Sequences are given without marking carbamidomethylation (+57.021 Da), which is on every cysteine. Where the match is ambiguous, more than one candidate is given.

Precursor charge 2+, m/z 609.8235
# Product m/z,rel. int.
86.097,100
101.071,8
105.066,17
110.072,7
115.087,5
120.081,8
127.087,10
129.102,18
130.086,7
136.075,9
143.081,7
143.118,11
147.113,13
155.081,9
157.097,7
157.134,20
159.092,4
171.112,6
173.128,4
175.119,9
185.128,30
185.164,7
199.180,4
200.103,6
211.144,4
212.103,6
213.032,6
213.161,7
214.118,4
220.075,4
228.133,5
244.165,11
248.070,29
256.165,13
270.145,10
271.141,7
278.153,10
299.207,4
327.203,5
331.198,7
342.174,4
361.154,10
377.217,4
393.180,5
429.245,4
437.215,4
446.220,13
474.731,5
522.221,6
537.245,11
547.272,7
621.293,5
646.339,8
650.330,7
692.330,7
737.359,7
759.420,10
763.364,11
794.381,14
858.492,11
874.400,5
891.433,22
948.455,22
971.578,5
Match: SCIVIVSESPK
P(correct): 99%
Other possibilities: none
Error: -0.1 ppm
Intensity explained: 35%
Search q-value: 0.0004
Measured neutral mass: 1217.632 Da
Order taken from the database: S1-C2, V4-I5, S7-E8
Fragment assignments:
* 147.11 = y1
* 244.17 = y2
* 331.20 = y3
* 547.27 = y5
* 646.34 = y6
* 858.49 = y8
* 971.58 = y9
* 248.07 = b2
* 361.15 = b3
* 129.10 = y1-H2O
* 130.09 = y1-NH3
* 220.08 = a2
* 86.10 = imm(L/I)
Probably co-isolated: VGIGPGSICTTR (2+), giving b2 157.10, y1 175.12, b4 327.20, y4 537.25, y5 650.33, y6 737.36, y7 794.38, y8 891.43, y9 948.46

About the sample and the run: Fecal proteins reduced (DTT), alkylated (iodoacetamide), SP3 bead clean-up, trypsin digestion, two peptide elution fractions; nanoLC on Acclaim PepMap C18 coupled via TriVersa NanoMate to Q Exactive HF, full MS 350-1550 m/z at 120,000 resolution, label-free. Sample conditions: organism: human gut metagenome; material: feces. Protease for the digest: trypsin. Run on Q Exactive HF.